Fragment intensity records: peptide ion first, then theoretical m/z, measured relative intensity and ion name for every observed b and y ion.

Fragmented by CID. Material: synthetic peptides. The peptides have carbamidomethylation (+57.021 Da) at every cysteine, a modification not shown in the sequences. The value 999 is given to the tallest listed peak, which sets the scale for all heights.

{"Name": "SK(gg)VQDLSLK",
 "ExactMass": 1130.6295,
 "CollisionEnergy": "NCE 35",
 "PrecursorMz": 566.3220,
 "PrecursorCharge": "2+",
 "peak_list": [[260.197,40,"y2"],[288.174,30,"y5^2+"],[330.177,220,"b2"],[347.229,140,"y3"],[352.203,20,"y6^2+"],[393.211,20,"b6^2+"],[401.737,20,"y7^2+"],[429.246,260,"b3"],[436.727,20,"b7^2+"],[460.313,280,"y4"],[522.806,80,"y8^2+"],[557.304,440,"b4"],[575.340,130,"y5"],[672.331,140,"b5"],[703.398,390,"y6"],[785.415,90,"b6"],[802.467,999,"y7"],[872.447,40,"b7"],[985.531,100,"b8"]]}

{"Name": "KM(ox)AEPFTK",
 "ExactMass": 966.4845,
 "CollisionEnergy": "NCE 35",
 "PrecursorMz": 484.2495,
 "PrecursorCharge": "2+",
 "peak_list": [[147.113,60,"y1"],[238.612,10,"b4^2+"],[248.160,190,"y2"],[276.138,40,"b2"],[346.684,50,"y6^2+"],[347.175,20,"b3"],[360.673,10,"b6^2+"],[395.229,110,"y3"],[411.197,90,"b7^2+"],[420.202,80,"y7^2+"],[476.217,659,"b4"],[492.282,470,"y4"],[573.270,20,"b5"],[621.324,70,"y5"],[692.361,460,"y6"],[720.339,150,"b6"],[821.386,260,"b7"],[839.397,999,"y7"]]}

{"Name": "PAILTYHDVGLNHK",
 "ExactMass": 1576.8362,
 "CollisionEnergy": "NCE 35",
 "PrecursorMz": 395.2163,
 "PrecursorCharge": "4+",
 "peak_list": [[142.589,30,"y2^2+"],[147.113,272,"y1"],[169.097,394,"b2"],[171.104,61,"y4^3+"],[199.611,424,"y3^2+"],[256.153,61,"y4^2+"],[261.477,91,"y7^3+"],[282.181,363,"b3"],[284.172,212,"y2"],[307.163,363,"y8^3+"],[334.198,605,"y6^2+"],[361.517,454,"y9^3+"],[398.215,30,"y3"],[432.895,182,"y11^3+"],[456.235,818,"b8^2+"],[460.241,515,"y8^2+"],[470.589,333,"y12^3+"],[477.917,575,"b13^3+"],[494.268,212,"y13^3+"],[496.313,182,"b5"],[505.769,151,"b9^2+"],[511.299,182,"y4"],[534.280,545,"b10^2+"],[541.773,454,"y9^2+"],[568.320,272,"y5"],[590.822,61,"b11^2+"],[592.296,969,"y10^2+"],[647.843,61,"b12^2+"],[648.838,999,"y11^2+"],[659.376,61,"b6"],[667.389,61,"y6"],[782.416,61,"y7"]]}

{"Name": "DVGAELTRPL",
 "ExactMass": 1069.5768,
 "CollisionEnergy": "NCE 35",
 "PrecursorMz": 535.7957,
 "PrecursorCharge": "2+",
 "peak_list": [[215.103,117,"b2"],[229.155,480,"y2"],[272.124,91,"b3"],[300.197,52,"y5^2+"],[343.161,78,"b4"],[364.719,13,"y6^2+"],[385.256,182,"y3"],[400.237,13,"y7^2+"],[421.722,506,"b8^2+"],[428.748,78,"y8^2+"],[470.248,480,"b9^2+"],[472.204,117,"b5"],[478.282,804,"y9^2+"],[486.303,221,"y4"],[585.288,130,"b6"],[599.388,156,"y5"],[686.336,104,"b7"],[728.430,350,"y6"],[799.467,39,"y7"],[842.437,999,"b8"],[856.489,78,"y8"],[939.489,104,"b9"]]}

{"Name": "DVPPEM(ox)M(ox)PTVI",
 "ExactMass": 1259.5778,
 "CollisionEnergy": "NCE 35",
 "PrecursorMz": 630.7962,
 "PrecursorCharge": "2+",
 "peak_list": [[215.103,190,"b2"],[231.170,143,"y2"],[312.155,95,"b3"],[332.218,285,"y3"],[409.208,95,"b4"],[429.271,856,"y4"],[538.251,333,"b5"],[576.306,571,"y5"],[685.286,476,"b6"],[723.342,476,"y6"],[832.322,999,"b7"],[852.384,95,"y7"],[949.437,143,"y8"],[1030.422,333,"b9"],[1046.490,380,"y9"],[1129.490,523,"b10"]]}

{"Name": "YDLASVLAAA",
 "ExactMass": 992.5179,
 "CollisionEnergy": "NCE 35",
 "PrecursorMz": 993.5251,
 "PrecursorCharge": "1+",
 "peak_list": [[463.219,20,"b4"],[531.314,20,"y6"],[649.319,80,"b6"],[762.403,140,"b7"],[833.440,430,"b8"],[904.477,999,"b9"]]}

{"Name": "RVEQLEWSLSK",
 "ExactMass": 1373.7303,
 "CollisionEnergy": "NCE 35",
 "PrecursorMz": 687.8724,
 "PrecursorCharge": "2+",
 "peak_list": [[234.145,295,"y2"],[256.177,45,"b2"],[313.685,238,"b5^2+"],[347.229,148,"y3"],[375.195,45,"y6^2+"],[378.206,23,"b6^2+"],[385.219,148,"b3"],[431.737,11,"y7^2+"],[434.261,284,"y4"],[471.246,79,"b7^2+"],[495.766,34,"y8^2+"],[513.278,79,"b4"],[514.762,34,"b8^2+"],[560.288,11,"y9^2+"],[571.304,23,"b9^2+"],[609.822,45,"y10^2+"],[614.820,114,"b10^2+"],[620.340,579,"y5"],[626.362,204,"b5"],[749.383,102,"y6"],[755.405,999,"b6"],[862.467,45,"y7"],[941.484,511,"b7"],[990.525,136,"y8"],[1028.516,443,"b8"],[1119.568,34,"y9"],[1141.600,795,"b9"],[1218.636,57,"y10"],[1228.632,522,"b10"]]}

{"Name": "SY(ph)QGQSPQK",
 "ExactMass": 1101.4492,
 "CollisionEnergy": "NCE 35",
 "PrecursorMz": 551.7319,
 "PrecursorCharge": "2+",
 "peak_list": [[275.171,50,"y2"],[331.069,899,"b2"],[372.224,350,"y3"],[386.701,30,"y7^2+"],[459.128,959,"b3"],[508.216,80,"y8^2+"],[516.149,160,"b4"],[587.315,100,"y5"],[644.208,919,"b5"],[731.240,120,"b6"],[772.395,999,"y7"],[828.292,60,"b7"],[956.351,160,"b8"]]}

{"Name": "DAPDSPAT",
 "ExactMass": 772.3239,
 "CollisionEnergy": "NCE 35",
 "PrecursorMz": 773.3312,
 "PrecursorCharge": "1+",
 "peak_list": [[288.155,170,"y3"],[375.187,50,"y4"],[486.183,180,"b5"],[583.236,30,"b6"],[587.267,999,"y6"],[654.273,180,"b7"],[658.304,20,"y7"]]}

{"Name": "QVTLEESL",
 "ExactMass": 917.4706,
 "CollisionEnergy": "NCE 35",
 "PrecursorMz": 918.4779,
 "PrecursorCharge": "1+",
 "peak_list": [[329.182,50,"b3"],[348.177,30,"y3"],[442.266,140,"b4"],[477.219,100,"y4"],[571.309,450,"b5"],[590.303,160,"y5"],[691.351,519,"y6"],[700.351,859,"b6"],[787.383,999,"b7"],[790.419,20,"y7"]]}

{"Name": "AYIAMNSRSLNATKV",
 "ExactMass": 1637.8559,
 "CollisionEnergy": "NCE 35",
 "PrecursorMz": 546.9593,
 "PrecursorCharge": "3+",
 "peak_list": [[235.108,110,"b2"],[348.192,60,"b3"],[418.266,10,"y4"],[419.229,30,"b4"],[454.226,20,"b8^2+"],[488.283,30,"y9^2+"],[497.742,30,"b9^2+"],[532.309,50,"y5"],[611.306,210,"b11^2+"],[646.824,649,"b12^2+"],[697.348,40,"b13^2+"],[702.885,999,"y13^2+"],[732.425,20,"y7"],[761.396,70,"b14^2+"],[784.417,20,"y14^2+"]]}

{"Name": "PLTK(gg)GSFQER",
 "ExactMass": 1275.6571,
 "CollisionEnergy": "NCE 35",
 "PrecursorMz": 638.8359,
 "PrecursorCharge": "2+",
 "peak_list": [[211.144,70,"b2"],[304.162,70,"y2"],[312.192,90,"b3"],[432.220,100,"y3"],[483.244,70,"y7^2+"],[487.259,50,"b8^2+"],[533.767,799,"y8^2+"],[551.780,120,"b9^2+"],[554.330,260,"b4"],[579.289,170,"y4"],[590.309,210,"y9^2+"],[611.351,170,"b5"],[666.321,180,"y5"],[698.383,80,"b6"],[723.342,999,"y6"],[845.452,50,"b7"],[965.480,250,"y7"],[973.510,40,"b8"],[1066.528,370,"y8"],[1102.553,110,"b9"],[1179.612,30,"y9"]]}